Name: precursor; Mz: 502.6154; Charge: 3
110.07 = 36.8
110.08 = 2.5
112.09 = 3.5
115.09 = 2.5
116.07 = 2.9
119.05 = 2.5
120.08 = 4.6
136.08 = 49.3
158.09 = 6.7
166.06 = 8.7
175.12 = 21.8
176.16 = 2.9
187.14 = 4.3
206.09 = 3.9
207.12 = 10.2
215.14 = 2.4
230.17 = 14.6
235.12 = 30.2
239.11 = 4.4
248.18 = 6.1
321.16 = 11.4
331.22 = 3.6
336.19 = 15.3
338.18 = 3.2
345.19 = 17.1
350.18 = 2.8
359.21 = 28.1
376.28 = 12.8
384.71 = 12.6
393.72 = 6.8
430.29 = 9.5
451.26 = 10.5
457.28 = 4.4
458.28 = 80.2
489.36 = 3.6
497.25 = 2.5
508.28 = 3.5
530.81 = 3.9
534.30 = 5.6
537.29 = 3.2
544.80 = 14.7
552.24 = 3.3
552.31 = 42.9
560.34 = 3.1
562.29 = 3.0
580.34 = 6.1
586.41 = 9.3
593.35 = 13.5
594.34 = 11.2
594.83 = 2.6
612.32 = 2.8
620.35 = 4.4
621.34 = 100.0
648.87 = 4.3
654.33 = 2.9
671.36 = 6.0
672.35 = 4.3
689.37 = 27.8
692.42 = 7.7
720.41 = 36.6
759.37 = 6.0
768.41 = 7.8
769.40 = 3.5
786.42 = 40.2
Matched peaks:
110.07	H immonium
112.09	R-NH3 immonium
136.08	Y immonium
158.09	y1-NH3
175.12	y1
187.14	internal TI-CO
207.12	internal PH-CO
215.14	internal TI
230.17	intact tag
235.12	internal PH
239.11	internal HT
321.16	y2-NH3
331.22	a1
336.19	y5-H2O^2
338.18	y2
345.19	y5^2
359.21	b1
384.71	y6-H2O^2
393.72	y6^2
430.29	a2
451.26	y3
458.28	b2
534.30	y4-H2O
552.31	y4
593.35	a3
621.34	b3
671.36	y5-H2O
689.37	y5
692.42	a4
720.41	b4
768.41	y6-H2O
769.40	y6-NH3
786.42	y6
First choice: (tmt)-EVYVPHTIYR 0.99
Modifications: a TMT 6/10/11-plex tag on the N-terminus | Molecular formula: C68[13C]4H109N16[15N]O18 | Theoretical neutral mass: 1504.8241 Da | Explained intensity: 82% | Cleavages seen: 9 of 9 | Protein: Dedicator of cytokinesis 8 (DOCK8, A0A8V0Y442) | Precursor neutral mass: 1504.824 Da

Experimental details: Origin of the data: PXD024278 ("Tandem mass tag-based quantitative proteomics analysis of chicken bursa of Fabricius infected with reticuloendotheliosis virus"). Taxon: Gallus gallus. Experimental condition: strain: specific-pathogen-free chicken; material: bursa of Fabricius; fraction: 5. Digested with trypsin. Instrument: Q Exactive Plus; fragmentation: HCD.